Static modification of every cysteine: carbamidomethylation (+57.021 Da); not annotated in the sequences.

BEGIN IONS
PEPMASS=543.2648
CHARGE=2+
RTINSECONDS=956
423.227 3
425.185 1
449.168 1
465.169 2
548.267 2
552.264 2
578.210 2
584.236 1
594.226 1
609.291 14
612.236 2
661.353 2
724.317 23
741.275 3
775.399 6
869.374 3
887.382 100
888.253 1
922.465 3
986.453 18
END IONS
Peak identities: 423.23 y3 +FEK, 552.26 y4 +E, 609.29 y5 +G, 724.32 y6 +D, 887.38 y7 +Y, 986.45 y8 +V, 869.37 y7-H2O, 449.17 internal DGEF
Shortlist:
1. VVYDGEFEK [0.99]
Formula: C50H72N10O17 | Calculated mass: 1084.5077 Da | Error: +6.8 ppm | Intensity explained: 85%

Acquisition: Organism of origin: Phytophthora nicotianae. Sample details: material: zoospore flagella membrane fraction; time: zoospore stage; medium: V8 liquid medium, then 2% water agar for 7 days, zoospores released in water; extract: membrane-enriched (Mem-PER), SDS-PAGE gel band in-gel tryptic digest. The protease here was trypsin. Spectra were acquired on timsTOF Pro.